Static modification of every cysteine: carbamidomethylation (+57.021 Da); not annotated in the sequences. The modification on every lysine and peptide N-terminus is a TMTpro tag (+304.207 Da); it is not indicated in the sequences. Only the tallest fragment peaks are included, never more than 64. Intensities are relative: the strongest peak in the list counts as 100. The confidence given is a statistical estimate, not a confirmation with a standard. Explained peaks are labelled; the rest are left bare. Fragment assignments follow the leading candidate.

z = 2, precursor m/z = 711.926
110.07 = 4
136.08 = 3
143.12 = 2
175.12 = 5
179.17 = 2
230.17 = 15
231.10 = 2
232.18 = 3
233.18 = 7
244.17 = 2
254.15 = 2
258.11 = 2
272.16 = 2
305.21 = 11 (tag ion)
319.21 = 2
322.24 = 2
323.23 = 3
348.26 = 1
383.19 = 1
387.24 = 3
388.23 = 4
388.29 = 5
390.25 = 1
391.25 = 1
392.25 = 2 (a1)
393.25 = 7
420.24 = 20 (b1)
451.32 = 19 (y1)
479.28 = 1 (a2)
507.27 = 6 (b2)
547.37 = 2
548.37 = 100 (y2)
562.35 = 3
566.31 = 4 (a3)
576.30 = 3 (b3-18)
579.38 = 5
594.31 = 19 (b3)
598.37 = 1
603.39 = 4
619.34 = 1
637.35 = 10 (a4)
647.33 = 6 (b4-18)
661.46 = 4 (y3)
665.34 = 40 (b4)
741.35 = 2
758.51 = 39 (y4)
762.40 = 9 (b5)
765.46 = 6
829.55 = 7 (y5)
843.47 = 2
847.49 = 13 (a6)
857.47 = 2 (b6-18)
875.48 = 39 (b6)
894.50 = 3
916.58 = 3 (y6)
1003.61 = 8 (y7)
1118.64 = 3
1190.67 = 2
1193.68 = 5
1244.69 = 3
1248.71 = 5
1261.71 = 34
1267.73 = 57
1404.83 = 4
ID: DSSAPLPK
How sure: very strong, 99%
PTMs: only the fixed ones
Elemental formula: C51[13C]14H109N11[15N]4O19
Calculated mass: 1421.8375 Da
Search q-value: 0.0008
Organism: Python bivittatus
Neutral mass: 1421.837 Da
Residues whose order the peaks leave open: none

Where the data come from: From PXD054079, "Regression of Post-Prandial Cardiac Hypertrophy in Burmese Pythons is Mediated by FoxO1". Taxon: Python bivittatus. The sample: material: heart ventricle tissue; mixed: pooled feeding timepoints (TMT multiplex). Protein digestion was performed with trypsin. The instrument used was Q Exactive HF-X. These are deconvoluted peaks, so an ion of higher charge, the precursor included, can appear at its 1+ m/z.